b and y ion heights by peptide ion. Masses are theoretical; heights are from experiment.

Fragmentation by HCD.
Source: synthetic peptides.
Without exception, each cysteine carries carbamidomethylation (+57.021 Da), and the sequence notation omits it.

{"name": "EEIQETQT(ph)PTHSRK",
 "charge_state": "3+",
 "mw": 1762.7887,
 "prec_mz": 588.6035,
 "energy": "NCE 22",
 "peakList": [[259.092, 300, "b2"], [363.206, 90, "y6^2"], [372.177, 80, "b3"], [453.713, 80, "y7^2"], [500.235, 40, "b4"], [517.743, 70, "y8^2"], [568.266, 729, "y9^2"], [629.278, 30, "b5"], [632.788, 999, "y10^2"], [696.817, 669, "y11^2"], [725.405, 50, "y6"], [753.359, 559, "y12^2"], [817.880, 30, "y13^2"]]}

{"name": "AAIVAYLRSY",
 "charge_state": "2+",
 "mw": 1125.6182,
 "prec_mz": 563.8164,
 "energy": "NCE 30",
 "peakList": [[143.081, 90, "b2"], [182.081, 30, "y1"], [256.166, 509, "b3"], [269.113, 40, "y2"], [355.234, 130, "b4"], [425.214, 90, "y3"], [426.271, 50, "b5"], [538.298, 160, "y4"], [589.334, 20, "b6"], [701.362, 460, "y5"], [772.399, 999, "y6"], [858.520, 40, "b8"], [871.467, 639, "y7"], [984.551, 80, "y8"], [1055.588, 20, "y9"]]}

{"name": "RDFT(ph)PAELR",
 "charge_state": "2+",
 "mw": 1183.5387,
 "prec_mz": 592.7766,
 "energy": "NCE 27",
 "peakList": [[175.119, 90, "y1"], [272.135, 80, "b2"], [288.203, 360, "y2"], [417.246, 30, "y3"], [419.204, 20, "b3"], [514.726, 10, "y8^2"], [585.336, 999, "y5"], [600.218, 70, "b4"], [766.349, 10, "y6"], [768.308, 20, "b6"], [897.350, 200, "b7"], [913.418, 50, "y7"], [1010.434, 40, "b8"], [1028.445, 20, "y8"]]}

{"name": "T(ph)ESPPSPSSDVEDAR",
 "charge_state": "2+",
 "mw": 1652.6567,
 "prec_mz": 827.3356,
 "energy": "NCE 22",
 "peakList": [[246.156, 20, "y2"], [398.096, 10, "b3"], [628.791, 999, "y12^2"], [672.307, 70, "y13^2"], [975.438, 60, "y9"], [1159.523, 20, "y11"], [1256.575, 30, "y12"]]}

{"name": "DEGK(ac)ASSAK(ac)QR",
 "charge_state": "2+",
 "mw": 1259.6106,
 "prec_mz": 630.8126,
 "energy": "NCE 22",
 "peakList": [[175.119, 60, "y1"], [245.077, 80, "b2"], [302.098, 30, "b3"], [303.178, 130, "y2"], [472.204, 500, "b4"], [473.283, 130, "y3"], [480.267, 100, "y8^2"], [508.778, 480, "y9^2"], [543.241, 320, "b5"], [544.320, 150, "y4"], [573.299, 30, "y10^2"], [717.305, 30, "b7"], [718.384, 729, "y6"], [788.342, 40, "b8"], [789.421, 999, "y7"], [958.448, 60, "b9"], [959.527, 30, "y8"], [1016.548, 80, "y9"], [1086.506, 30, "b10"]]}

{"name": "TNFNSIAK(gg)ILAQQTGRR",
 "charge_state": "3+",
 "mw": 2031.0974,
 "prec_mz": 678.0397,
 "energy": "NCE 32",
 "peakList": [[175.119, 130, "y1"], [216.098, 629, "b2"], [363.166, 90, "b3"], [408.725, 50, "y7^2"], [465.267, 50, "y8^2"], [521.809, 110, "y9^2"], [617.348, 20, "y5"], [642.878, 130, "y10^2"], [678.397, 869, "y11^2"], [734.939, 330, "y12^2"], [778.455, 689, "y13^2"], [835.476, 999, "y14^2"], [909.011, 999, "y15^2"], [929.528, 30, "y8"], [966.032, 80, "y16^2"], [1042.612, 30, "y9"]]}

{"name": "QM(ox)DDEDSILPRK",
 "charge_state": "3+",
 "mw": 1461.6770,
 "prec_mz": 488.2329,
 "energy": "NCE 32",
 "peakList": [[147.113, 50, "y1"], [200.637, 40, "y3^2"], [257.179, 100, "y4^2"], [276.101, 20, "b2"], [303.214, 30, "y2"], [313.721, 20, "y5^2"], [357.237, 70, "y6^2"], [400.267, 999, "y3"], [414.751, 50, "y7^2"], [479.272, 70, "y8^2"], [506.155, 20, "b4"], [513.351, 759, "y4"], [536.785, 70, "y9^2"], [594.299, 210, "y10^2"], [626.435, 190, "y5"], [635.198, 40, "b5"], [713.467, 140, "y6"], [750.225, 40, "b6"], [828.494, 70, "y7"], [837.257, 40, "b7"], [957.536, 10, "y8"]]}

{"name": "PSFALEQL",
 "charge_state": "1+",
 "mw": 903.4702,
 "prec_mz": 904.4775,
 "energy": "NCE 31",
 "peakList": [[185.092, 260, "b2"], [332.160, 450, "b3"], [403.198, 999, "b4"], [516.282, 290, "b5"], [645.324, 270, "b6"], [773.383, 120, "b7"]]}

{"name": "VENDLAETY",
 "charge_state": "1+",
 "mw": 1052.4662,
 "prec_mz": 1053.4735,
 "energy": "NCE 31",
 "peakList": [[182.081, 110, "y1"], [229.118, 809, "b2"], [283.129, 160, "y2"], [343.161, 899, "b3"], [458.188, 999, "b4"], [571.272, 160, "b5"], [596.293, 30, "y5"], [642.309, 140, "b6"], [771.352, 40, "b7"]]}

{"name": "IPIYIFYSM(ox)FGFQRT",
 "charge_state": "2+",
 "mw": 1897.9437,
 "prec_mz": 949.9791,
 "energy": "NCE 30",
 "peakList": [[211.144, 999, "b2"], [276.167, 60, "y2"], [324.228, 310, "b3"], [404.225, 70, "y3"], [487.292, 769, "b4"], [551.294, 70, "y4"], [600.376, 190, "b5"], [608.315, 160, "y5"], [747.444, 70, "b6"], [755.383, 140, "y6"], [890.450, 10, "b14^2"], [893.437, 70, "y14^2"], [902.419, 80, "y7"], [910.507, 20, "b7"], [989.451, 280, "y8"], [1152.514, 350, "y9"], [1299.583, 559, "y10"], [1348.665, 190, "b11"], [1412.667, 250, "y11"], [1575.730, 170, "y12"], [1688.814, 50, "y13"]]}

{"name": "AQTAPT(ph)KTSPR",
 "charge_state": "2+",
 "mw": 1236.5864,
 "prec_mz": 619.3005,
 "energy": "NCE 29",
 "peakList": [[200.103, 999, "b2"], [272.172, 480, "y2"], [301.151, 769, "b3"], [359.204, 390, "y3"], [372.188, 180, "b4"], [433.710, 390, "y7^2"], [460.251, 260, "y4"], [469.229, 529, "y8^2"], [519.753, 659, "y9^2"], [588.346, 280, "y5"], [866.413, 819, "y7"], [937.450, 280, "y8"], [1038.498, 619, "y9"]]}